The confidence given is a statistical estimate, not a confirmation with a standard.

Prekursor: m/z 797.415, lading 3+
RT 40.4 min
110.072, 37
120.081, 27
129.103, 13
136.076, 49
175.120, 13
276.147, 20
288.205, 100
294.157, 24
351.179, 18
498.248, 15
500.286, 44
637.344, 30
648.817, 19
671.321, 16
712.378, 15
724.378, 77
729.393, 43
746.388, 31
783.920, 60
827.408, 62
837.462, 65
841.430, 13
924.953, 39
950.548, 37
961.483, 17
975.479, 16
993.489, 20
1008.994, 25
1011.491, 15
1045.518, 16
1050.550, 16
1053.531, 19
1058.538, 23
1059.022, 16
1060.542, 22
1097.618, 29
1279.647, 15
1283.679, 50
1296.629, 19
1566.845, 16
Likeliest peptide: SDNRFELVVLATGMQPSIAGER (possible)
Peak labels:
* 120.08 = imm. F
* 175.12 = y(1)
* 712.38 = y(7)-NH3
* 729.39 = y(7)
* 961.48 = b(8)
* 1045.52 = y(10)
* 1060.54 = b(9)

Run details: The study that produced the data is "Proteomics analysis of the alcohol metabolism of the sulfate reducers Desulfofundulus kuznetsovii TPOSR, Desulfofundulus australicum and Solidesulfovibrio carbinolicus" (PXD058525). Recorded for this sample: material: cells; genotype: wild type; treatment: electron donor: methanol; dose: 20 mM; medium: sulfate basal medium with cobalt and vitamin B12; time: mid-exponential phase. Digestion: trypsin. The instrument in this experiment was Orbitrap Exploris 480; ions were fragmented by HCD.